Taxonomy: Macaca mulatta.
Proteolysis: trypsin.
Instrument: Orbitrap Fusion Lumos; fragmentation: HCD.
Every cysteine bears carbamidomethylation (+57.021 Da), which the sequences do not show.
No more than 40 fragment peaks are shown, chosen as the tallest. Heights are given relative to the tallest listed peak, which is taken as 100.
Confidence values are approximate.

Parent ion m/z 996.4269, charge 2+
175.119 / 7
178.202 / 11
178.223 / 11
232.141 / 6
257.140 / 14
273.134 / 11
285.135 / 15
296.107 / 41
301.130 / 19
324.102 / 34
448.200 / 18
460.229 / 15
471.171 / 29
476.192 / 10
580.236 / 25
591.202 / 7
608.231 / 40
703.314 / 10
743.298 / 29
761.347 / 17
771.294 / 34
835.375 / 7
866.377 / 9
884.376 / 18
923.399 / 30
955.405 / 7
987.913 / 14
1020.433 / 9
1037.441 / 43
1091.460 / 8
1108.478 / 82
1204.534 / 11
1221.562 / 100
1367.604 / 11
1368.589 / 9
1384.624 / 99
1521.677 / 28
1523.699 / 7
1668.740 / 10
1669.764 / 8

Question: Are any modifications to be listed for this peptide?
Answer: The answer is no.

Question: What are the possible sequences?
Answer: CYFHYLANGYNENNGR
ID confidence: very strong

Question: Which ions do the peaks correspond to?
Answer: {"y1": 175.119, "y2": 232.141, "int(FH-CO)": 257.140, "int(HY-CO)": 273.134, "int(FH)": 285.135, "a2": 296.107, "int(HY)": 301.130, "b2": 324.102, "int(YFH)": 448.200, "y4": 460.229, "b3": 471.171, "a4": 580.236, "b4": 608.231, "y6": 703.314, "a5": 743.298, "y13²⁺": 761.347, "b5": 771.294, "y7": 866.377, "b6": 884.376, "y8": 923.399, "p-NH3²⁺": 987.913, "y9": 1037.441, "y10-NH3": 1091.460, "y10": 1108.478, "y11-NH3": 1204.534, "y11": 1221.562, "y12-NH3": 1367.604, "y12": 1384.624, "y13": 1521.677, "y14": 1668.740}